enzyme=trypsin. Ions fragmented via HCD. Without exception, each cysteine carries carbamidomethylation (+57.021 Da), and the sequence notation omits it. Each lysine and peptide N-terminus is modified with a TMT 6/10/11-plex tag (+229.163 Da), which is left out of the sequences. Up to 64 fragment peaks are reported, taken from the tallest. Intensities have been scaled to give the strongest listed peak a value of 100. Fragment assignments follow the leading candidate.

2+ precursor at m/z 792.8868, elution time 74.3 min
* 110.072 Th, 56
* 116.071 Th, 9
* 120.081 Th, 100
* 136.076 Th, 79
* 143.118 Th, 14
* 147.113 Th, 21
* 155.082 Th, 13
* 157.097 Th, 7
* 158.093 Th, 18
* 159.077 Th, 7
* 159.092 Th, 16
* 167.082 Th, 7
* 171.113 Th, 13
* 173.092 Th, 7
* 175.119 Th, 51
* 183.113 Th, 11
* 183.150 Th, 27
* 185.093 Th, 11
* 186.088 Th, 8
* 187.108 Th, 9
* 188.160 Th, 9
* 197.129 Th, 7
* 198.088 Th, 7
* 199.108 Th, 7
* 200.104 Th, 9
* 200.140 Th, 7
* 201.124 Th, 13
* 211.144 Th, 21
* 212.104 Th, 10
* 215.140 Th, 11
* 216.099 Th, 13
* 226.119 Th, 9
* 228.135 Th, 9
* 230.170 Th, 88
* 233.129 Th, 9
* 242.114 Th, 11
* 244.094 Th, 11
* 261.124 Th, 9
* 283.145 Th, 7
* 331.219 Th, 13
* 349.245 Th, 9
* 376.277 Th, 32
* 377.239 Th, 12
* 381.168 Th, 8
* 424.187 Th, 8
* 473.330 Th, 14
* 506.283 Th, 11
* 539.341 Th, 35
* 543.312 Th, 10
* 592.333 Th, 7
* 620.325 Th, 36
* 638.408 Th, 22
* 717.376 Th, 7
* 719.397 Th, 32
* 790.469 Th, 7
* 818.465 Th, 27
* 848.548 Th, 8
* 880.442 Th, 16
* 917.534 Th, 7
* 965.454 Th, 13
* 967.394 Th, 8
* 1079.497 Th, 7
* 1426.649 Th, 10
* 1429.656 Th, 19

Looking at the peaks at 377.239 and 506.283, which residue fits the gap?
The separation is 129.044, consistent with glutamate (E) at residue mass 129.043.

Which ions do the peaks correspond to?
120.081 is F immonium, 136.076 is Y immonium, 158.093 is y1-NH3, 175.119 is y1, 230.170 is cleaved tag, 349.245 is a1, 377.239 is b1, 424.187 is internal-PYY, 506.283 is b2, 592.333 is a3, 620.325 is b3, 717.376 is b4, 880.442 is b5, 965.454 is y7, 1079.497 is y8

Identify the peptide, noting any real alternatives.
FENPYYFYGR
Reliability: 99%
Other candidates: none